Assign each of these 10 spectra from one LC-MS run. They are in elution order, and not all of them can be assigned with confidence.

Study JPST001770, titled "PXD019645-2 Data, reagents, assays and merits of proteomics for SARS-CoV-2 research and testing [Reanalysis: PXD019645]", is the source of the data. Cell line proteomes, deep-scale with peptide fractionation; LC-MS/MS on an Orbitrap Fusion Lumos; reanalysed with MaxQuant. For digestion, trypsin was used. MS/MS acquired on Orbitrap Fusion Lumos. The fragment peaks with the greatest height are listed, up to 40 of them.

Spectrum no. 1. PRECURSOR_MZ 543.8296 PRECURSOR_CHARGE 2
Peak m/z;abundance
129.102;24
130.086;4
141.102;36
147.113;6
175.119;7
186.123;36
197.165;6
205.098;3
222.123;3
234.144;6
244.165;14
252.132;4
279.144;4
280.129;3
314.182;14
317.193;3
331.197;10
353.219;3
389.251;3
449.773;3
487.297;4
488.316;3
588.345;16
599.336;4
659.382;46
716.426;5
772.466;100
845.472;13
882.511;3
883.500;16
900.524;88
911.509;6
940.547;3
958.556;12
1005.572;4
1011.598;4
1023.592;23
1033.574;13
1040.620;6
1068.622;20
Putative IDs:
1. KLEEVVNKK [high]
Assignments: y1-H2O at 129.102; y7 at 845.472; y8 at 958.556; y1 at 147.113; y6 at 716.426; y1-NH3 at 130.086; b5 at 599.336; b3-H2O at 353.219; b8 at 940.547; y4 at 488.316; y3 at 389.251

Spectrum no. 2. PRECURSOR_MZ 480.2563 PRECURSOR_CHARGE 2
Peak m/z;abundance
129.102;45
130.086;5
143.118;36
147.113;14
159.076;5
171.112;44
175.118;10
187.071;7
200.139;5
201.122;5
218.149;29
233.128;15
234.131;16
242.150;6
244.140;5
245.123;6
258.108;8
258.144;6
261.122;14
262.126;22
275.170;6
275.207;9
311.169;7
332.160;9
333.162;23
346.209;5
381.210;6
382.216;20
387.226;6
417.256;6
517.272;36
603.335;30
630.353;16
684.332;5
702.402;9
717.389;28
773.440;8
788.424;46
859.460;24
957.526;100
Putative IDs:
1. DAAVVEVEK [high]
Assignments: y1-H2O at 129.102; y5 at 603.335; y1 at 147.113; y6 at 702.402; b3 at 258.108; y7 at 773.440; b2 at 187.071; y7 2+ at 387.226; y2-H2O at 258.144; y1-NH3 at 130.086; a2 at 159.076

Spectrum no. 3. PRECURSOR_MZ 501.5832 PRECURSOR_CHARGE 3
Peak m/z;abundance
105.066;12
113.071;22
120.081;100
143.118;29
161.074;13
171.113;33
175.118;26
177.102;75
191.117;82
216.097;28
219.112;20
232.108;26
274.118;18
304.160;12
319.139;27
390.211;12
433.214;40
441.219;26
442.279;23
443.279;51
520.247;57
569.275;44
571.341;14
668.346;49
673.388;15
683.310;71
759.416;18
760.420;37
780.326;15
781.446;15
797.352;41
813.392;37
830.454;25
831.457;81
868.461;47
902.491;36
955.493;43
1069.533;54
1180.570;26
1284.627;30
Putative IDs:
1. AFSQNSSLVQHER [very high]
Assignments: imm F at 120.081; a2 at 191.117; y9 at 1069.533; y5 at 668.346; y7 at 868.461; y4 at 569.275; y8 at 955.493; y11 at 1284.627; SQ internal at 216.097; y3 at 441.219; y1 at 175.118; y10-NH3 at 1180.570; b2 at 219.112; y2 at 304.160

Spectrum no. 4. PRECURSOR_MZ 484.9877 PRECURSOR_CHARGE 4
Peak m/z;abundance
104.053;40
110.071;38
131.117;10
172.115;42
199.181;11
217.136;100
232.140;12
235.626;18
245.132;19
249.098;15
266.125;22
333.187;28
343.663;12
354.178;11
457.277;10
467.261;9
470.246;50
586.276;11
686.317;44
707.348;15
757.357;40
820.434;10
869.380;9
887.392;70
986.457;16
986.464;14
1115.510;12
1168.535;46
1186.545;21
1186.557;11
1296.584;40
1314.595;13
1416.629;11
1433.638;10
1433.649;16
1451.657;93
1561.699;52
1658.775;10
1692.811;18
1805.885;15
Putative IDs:
1. M(+15.99)LLQHQAEVNATDHTGR [moderate]
2. MLLQH(+15.99)QAEVNATDHTGR [very low]
Localization is not certain.
Assignments for the leading candidate: y4 at 470.246; y6 at 686.317; y7 at 757.357; imm M at 104.053; imm H at 110.071; y3 at 333.187; y4 2+ at 235.626; y6 2+ at 343.663; y2 at 232.140

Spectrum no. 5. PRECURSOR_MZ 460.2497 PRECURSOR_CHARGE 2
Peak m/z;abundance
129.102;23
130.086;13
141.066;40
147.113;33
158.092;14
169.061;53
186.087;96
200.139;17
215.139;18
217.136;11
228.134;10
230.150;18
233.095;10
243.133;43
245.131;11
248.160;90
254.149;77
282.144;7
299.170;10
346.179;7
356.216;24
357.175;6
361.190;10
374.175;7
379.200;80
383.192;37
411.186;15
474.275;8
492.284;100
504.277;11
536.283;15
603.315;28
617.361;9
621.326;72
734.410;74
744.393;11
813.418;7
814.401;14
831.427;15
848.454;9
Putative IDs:
1. ANLEIMTK [very high]
Assignments: y4 at 492.284; b2 at 186.087; y2 at 248.160; y3 at 379.200; y6 at 734.410; y5 at 621.326; b2-NH3 at 169.061; LE internal at 243.133; y1 at 147.113; y5-H2O at 603.315; LEI internal at 356.216; y1-H2O at 129.102; y2-H2O at 230.150; LE-CO internal at 215.139; NL-CO internal at 200.139; b4-NH3 at 411.186; y7-NH3 at 831.427; a2 at 158.092; y1-NH3 at 130.086; IM-CO internal at 217.136; IM internal at 245.131; NL internal at 228.134; y3-H2O at 361.190; MT internal at 233.095; b3 at 299.170; y7 at 848.454; y4-H2O at 474.275; b3-NH3 at 282.144; IMT internal at 346.179; EIM internal at 374.175; NLE internal at 357.175

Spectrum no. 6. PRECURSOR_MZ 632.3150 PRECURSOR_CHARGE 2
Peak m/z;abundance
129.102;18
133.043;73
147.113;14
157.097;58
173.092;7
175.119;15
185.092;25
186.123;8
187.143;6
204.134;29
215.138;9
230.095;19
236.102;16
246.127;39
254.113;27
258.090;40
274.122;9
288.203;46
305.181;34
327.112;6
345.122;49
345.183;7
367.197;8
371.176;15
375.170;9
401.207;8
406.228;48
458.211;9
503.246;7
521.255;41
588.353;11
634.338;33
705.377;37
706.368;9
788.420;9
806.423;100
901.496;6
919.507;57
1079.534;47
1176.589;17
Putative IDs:
1. SPC(+57.02)LTALDTTGK [very high]
Assignments: y8 at 806.423; imm C(cam) at 133.043; a2 at 157.097; y9 at 919.507; b3 at 345.122; y4 at 406.228; y10 at 1079.534; y5 at 521.255; PC(+57.02) internal at 258.090; C(+57.02)L-CO internal at 246.127; y7 at 705.377; y3 at 305.181; y6 at 634.338; y2 at 204.134; b2 at 185.092; PC(+57.02)-CO internal at 230.095; y1-H2O at 129.102; y11 at 1176.589; PC(+57.02)L internal at 371.176; y1 at 147.113; C(+57.02)LT internal at 375.170; LT internal at 215.138; b4 at 458.211; C(+57.02)L internal at 274.122; y8-H2O at 788.420; y2-H2O at 186.123; y5-H2O at 503.246; TA internal at 173.092; y9-H2O at 901.496; LT-CO internal at 187.143; b3-H2O at 327.112

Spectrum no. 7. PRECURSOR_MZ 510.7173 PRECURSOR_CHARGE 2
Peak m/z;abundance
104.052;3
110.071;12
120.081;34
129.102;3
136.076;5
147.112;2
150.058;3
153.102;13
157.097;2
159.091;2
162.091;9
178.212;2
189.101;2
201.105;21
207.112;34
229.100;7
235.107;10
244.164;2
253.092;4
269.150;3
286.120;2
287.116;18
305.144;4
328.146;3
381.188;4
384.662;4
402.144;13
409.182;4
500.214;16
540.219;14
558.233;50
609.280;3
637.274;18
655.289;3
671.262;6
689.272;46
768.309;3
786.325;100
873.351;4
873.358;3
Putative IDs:
1. SFANFM(+15.99)C(+57.02)K [moderate]
Assignments: y6 at 786.325; a2 at 207.112; imm F at 120.081; b2 at 235.107; imm M at 104.052; y1-H2O at 129.102; y1 at 147.112

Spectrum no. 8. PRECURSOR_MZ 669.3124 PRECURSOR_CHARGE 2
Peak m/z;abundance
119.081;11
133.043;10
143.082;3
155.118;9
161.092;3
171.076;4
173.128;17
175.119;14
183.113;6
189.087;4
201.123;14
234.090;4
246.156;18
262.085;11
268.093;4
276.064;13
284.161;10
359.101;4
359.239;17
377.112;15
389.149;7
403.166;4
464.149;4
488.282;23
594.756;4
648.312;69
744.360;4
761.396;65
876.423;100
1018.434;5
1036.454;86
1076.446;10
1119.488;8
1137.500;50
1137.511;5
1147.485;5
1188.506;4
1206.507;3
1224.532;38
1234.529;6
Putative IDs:
1. LSTC(+57.02)DLC(+57.02)EIAR [very high]
Assignments: y7 at 876.423; y8 at 1036.454; y5 at 648.312; y6 at 761.396; y9 at 1137.500; y10 at 1224.532; y4 at 488.282; y2 at 246.156; y3 at 359.239; a2 at 173.128; TC(+57.02)D internal at 377.112; y1 at 175.119; b2 at 201.123; C(+57.02)D internal at 276.064; TC(+57.02) internal at 262.085; b3-H2O at 284.161; imm C(cam) at 133.043; y9-H2O at 1119.488; C(+57.02)DL internal at 389.149; b2-H2O at 183.113; y8-H2O at 1018.434; TC(+57.02)-CO internal at 234.090; TC(+57.02)D-H2O internal at 359.101; ST internal at 189.087; LC(+57.02)E internal at 403.166; ST-H2O internal at 171.076; ST-CO internal at 161.092

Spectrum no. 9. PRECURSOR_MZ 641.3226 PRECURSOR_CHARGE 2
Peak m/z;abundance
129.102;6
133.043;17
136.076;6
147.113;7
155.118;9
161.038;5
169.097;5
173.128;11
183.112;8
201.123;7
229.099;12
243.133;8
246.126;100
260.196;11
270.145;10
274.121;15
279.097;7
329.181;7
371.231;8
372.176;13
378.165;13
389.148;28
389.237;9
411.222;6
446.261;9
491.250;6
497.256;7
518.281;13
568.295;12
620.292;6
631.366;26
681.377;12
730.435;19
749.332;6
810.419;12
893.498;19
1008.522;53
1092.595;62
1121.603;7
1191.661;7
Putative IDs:
1. C(+57.02)LDYVLEELK [very high]
Assignments: a2 at 246.126; y8 at 1008.522; b3 at 389.148; y5 at 631.366; y7 at 893.498; y6 at 730.435; a1 at 133.043; b2 at 274.121; y4 at 518.281; LEE internal at 372.176; DYV internal at 378.165; y2 at 260.196; y3 at 389.237; LE internal at 243.133; y3-H2O at 371.231; y1 at 147.113; y9 at 1121.603; DY internal at 279.097; imm Y at 136.076; LDYV internal at 491.250; y1-H2O at 129.102

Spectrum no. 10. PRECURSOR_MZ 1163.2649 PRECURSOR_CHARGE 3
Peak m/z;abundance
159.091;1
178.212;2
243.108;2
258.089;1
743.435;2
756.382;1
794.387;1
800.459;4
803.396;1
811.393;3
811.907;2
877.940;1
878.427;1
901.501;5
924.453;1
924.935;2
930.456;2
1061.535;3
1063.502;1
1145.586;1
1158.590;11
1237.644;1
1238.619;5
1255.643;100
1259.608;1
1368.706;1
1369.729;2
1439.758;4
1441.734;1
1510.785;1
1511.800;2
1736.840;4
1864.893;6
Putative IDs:
1. WGPGGPAGLHTLDLSYNQLAALPPC(+57.02)TGPALSSLR [high]
Assignments: y12 at 1255.643; y11 at 1158.590; b18 at 1864.893; y12-NH3 at 1238.619; y9 at 901.501; y8 at 800.459; y14 at 1439.758; b17 at 1736.840; y10 at 1061.535; b16 2+ at 811.907; y15 isotope at 1511.800; NQ internal at 243.108; y7 at 743.435; b10 at 930.456; y13 at 1368.706; y15 at 1510.785; imm W at 159.091; PC(+57.02) internal at 258.089; b13 at 1259.608; y12-H2O at 1237.644; b15-H2O at 1441.734